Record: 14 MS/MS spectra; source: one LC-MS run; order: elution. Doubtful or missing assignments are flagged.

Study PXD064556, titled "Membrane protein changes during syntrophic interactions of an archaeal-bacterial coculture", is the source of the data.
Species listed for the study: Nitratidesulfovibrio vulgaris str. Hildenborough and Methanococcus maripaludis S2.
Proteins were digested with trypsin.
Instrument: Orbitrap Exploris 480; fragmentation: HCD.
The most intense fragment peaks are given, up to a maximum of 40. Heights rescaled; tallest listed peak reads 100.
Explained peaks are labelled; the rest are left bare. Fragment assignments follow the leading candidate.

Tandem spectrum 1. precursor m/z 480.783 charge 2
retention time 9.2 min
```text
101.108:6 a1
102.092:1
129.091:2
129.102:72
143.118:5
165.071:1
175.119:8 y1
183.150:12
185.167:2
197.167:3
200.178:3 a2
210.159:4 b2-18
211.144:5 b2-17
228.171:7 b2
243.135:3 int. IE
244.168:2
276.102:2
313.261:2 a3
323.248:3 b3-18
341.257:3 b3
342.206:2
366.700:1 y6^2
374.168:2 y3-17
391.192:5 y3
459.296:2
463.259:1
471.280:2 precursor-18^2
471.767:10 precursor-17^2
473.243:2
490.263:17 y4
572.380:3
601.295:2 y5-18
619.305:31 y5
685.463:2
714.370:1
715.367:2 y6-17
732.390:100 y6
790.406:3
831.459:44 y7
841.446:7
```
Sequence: KVIEVSER isolated at M+1 - 99%

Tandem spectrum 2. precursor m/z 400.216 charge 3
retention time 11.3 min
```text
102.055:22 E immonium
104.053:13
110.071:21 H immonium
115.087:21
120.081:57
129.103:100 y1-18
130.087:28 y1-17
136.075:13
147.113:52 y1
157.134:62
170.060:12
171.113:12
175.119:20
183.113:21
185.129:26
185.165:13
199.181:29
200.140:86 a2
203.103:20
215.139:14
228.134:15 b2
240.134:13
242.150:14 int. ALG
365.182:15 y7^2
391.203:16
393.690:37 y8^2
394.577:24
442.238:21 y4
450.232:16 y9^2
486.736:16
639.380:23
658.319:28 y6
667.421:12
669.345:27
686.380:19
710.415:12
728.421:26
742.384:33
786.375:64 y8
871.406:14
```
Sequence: NIALGASESAHK isolated at M+1 - 99%

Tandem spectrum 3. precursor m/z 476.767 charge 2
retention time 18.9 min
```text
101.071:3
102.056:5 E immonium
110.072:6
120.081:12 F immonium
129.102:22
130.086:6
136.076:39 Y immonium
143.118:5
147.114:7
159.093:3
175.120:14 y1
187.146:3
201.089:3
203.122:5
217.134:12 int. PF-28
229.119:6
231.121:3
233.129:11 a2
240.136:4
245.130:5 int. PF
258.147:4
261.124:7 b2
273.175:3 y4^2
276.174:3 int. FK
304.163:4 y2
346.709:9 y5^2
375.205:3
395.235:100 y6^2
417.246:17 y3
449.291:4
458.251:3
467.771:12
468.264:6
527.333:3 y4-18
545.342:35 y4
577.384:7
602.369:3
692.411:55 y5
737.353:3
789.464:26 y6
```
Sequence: YPFKIER - 99%

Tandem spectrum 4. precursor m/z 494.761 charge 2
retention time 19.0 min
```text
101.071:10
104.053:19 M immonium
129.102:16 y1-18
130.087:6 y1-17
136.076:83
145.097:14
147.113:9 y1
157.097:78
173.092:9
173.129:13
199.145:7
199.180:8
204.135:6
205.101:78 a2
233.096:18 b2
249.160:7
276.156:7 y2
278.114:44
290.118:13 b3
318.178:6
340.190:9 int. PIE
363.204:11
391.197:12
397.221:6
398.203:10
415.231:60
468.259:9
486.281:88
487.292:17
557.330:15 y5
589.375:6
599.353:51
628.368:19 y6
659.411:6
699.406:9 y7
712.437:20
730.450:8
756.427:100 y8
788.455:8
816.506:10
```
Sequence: TMGAAAPIEK - 99%

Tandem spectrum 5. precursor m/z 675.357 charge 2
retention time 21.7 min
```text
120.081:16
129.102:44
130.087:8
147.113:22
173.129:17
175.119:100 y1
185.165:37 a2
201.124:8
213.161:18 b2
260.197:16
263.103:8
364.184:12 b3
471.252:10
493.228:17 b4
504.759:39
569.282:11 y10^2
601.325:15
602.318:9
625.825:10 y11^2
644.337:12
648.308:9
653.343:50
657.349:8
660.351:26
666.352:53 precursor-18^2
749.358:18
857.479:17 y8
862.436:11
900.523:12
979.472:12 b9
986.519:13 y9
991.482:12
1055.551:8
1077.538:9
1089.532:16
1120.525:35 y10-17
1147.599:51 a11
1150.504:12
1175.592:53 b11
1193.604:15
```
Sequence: VIEELTGQSPVR with a sodium ion in place of a proton (+21.982 Da); the site is not settled - 90%

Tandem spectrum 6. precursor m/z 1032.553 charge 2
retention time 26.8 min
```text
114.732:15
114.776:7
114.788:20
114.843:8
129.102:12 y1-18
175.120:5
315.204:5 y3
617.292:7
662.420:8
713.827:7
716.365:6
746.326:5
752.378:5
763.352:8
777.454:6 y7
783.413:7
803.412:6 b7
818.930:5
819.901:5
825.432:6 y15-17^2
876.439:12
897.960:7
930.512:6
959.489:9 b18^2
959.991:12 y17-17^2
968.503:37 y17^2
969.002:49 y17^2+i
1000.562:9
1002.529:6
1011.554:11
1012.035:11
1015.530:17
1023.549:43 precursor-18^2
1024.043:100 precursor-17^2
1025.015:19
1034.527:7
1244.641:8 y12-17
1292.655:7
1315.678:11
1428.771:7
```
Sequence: GALREFEAAGERDVILPAK with a sodium ion in place of a proton (+21.982 Da); the site is not settled - 40%

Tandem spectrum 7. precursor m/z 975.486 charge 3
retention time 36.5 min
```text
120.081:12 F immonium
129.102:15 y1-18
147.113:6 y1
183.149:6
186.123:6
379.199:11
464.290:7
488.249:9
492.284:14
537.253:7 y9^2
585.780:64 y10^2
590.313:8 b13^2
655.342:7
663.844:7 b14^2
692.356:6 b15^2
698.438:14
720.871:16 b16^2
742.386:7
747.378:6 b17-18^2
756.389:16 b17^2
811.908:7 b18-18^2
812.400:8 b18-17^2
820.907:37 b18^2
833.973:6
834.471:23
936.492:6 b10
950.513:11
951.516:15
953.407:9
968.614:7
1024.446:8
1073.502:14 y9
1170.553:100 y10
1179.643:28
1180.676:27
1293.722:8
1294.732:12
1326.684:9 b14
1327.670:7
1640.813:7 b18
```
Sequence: SPGGPGVRLDSGVFGGAEIPPYYDSMVAK isolated at M+1 - 90%

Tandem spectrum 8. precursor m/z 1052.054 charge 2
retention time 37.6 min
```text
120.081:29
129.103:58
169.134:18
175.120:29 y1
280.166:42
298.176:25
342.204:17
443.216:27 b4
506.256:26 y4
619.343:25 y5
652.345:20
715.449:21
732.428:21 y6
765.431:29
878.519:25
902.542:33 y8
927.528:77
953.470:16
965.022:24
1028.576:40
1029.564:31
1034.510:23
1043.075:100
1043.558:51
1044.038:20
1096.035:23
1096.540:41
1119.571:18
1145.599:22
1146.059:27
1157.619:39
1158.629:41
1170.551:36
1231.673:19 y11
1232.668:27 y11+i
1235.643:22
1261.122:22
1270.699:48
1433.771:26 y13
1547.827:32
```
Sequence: AIEELNSN[Deamidated]SEIGLIITTER - 60% or AIEELNSNSEIGLIITTER isolated at M+1 - 15%
Deamidation and a 13C precursor both add about 1 Da.

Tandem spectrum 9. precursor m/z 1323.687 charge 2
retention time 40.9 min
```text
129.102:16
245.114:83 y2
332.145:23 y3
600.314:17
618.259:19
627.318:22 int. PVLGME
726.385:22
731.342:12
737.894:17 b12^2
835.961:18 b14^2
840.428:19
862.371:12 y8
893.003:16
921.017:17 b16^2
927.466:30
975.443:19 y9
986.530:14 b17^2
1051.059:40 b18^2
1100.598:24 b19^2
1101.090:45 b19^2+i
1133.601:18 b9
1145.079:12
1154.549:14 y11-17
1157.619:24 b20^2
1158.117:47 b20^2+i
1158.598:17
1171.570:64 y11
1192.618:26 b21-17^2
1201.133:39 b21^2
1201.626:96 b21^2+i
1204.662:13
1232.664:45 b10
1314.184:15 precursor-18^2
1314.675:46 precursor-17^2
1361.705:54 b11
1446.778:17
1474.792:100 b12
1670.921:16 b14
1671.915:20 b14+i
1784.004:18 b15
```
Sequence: KLENDRYTLVELPVLGMEVNSPE isolated at M+1 - 99%

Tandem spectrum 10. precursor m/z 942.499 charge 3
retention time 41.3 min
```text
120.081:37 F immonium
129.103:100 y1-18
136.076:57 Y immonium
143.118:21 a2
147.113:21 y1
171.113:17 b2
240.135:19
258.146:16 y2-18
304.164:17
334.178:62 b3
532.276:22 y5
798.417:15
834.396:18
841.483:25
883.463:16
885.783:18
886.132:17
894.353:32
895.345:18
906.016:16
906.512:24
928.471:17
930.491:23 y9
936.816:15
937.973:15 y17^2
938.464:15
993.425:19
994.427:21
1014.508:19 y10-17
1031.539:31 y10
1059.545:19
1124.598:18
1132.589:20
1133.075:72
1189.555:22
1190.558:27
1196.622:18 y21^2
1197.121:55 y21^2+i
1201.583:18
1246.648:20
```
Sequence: AVYVKFEISQELEEKTAEVVANAEK isolated at M+1 - 80% or AVYVKFEISQ[Deamidated]ELEEKTAEVVANAEK - 5%
Deamidation and a 13C precursor both add about 1 Da.

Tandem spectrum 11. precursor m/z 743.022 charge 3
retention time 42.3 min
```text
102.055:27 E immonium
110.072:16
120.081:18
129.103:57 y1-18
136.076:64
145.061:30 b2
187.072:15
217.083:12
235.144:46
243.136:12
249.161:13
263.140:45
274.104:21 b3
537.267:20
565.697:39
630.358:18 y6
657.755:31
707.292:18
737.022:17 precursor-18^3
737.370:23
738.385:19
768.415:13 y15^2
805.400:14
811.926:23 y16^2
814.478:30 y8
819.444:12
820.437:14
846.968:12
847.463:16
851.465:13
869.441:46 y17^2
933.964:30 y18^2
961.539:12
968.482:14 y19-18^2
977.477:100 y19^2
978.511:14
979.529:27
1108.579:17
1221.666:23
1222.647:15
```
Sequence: SGESEDSTIADLAVALNAGQIK + a calcium ion in place of two protons (+37.947 Da) (site open) - 40%

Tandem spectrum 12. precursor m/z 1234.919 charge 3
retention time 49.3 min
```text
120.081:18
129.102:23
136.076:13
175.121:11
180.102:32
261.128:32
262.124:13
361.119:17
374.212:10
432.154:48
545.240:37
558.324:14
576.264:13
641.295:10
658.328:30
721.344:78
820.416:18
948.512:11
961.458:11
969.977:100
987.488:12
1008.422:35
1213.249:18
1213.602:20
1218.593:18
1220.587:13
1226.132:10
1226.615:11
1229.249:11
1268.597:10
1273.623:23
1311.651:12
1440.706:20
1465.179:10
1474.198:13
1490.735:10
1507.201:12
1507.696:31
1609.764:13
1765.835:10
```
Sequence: no reliable match

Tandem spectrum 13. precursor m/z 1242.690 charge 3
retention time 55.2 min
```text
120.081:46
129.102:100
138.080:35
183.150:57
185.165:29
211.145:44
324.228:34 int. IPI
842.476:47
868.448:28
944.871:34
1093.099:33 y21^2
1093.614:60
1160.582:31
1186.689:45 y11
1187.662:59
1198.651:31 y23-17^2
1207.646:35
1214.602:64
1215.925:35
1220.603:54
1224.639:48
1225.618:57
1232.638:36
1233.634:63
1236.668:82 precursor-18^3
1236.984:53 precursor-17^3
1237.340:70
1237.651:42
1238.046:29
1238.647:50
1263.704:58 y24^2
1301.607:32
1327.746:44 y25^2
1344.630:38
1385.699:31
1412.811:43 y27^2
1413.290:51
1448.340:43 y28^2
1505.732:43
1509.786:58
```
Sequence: TTDVSVDIAGLKLN[Deamidated]IPIISAAMDTVSEKDLAIALAR - 50%

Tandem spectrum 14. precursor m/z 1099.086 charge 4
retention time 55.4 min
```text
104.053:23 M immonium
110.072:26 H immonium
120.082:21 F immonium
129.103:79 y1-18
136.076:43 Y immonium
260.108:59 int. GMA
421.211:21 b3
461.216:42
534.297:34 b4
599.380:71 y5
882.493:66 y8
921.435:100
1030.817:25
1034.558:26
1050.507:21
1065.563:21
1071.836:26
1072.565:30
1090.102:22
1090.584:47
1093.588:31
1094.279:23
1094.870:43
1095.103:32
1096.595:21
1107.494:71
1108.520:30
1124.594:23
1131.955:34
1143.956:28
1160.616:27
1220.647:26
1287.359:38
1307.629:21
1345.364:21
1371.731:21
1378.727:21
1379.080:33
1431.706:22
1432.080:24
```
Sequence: EYKLPVIHYAQLLGMAMGMTPKEVALDLHFIPADPLLEK isolated at M+1 - 35% or EYKLPVIHYAQ[Deamidated]LLGMAMGMTPKEVALDLHFIPADPLLEK - 15%
Deamidation and a 13C precursor both add about 1 Da.